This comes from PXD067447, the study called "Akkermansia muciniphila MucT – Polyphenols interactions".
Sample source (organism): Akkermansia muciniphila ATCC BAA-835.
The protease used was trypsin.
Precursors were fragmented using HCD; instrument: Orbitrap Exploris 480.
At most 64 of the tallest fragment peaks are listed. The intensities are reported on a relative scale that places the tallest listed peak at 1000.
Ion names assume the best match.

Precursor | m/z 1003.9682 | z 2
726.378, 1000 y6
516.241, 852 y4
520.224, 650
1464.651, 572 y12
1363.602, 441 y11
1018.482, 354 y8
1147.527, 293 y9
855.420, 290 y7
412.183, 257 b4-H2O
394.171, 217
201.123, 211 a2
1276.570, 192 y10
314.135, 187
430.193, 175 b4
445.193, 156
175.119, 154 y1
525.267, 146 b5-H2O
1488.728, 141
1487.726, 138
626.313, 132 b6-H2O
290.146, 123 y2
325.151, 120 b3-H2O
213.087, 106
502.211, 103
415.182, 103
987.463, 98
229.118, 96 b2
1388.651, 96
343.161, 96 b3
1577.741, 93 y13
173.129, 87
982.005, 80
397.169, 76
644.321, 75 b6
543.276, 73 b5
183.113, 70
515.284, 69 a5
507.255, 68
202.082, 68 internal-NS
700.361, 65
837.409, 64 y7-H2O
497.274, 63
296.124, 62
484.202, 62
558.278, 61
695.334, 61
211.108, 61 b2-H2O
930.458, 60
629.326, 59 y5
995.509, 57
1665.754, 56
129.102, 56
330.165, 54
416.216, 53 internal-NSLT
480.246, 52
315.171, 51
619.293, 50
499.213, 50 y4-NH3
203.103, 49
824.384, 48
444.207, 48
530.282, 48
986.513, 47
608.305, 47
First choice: EVNSLTSEEYEPLPEDR
Confidence: 99%
Formula: C85H131N21O35
Monoisotopic mass: 2005.9116 Da
Share of listed intensity explained: 64%
From protein: Phosphoglucomutase/phosphomannomutase alpha/beta/alpha domain I (Amuc_0155, B2ULV5)
Order taken from the database: E1-V2, P14-E15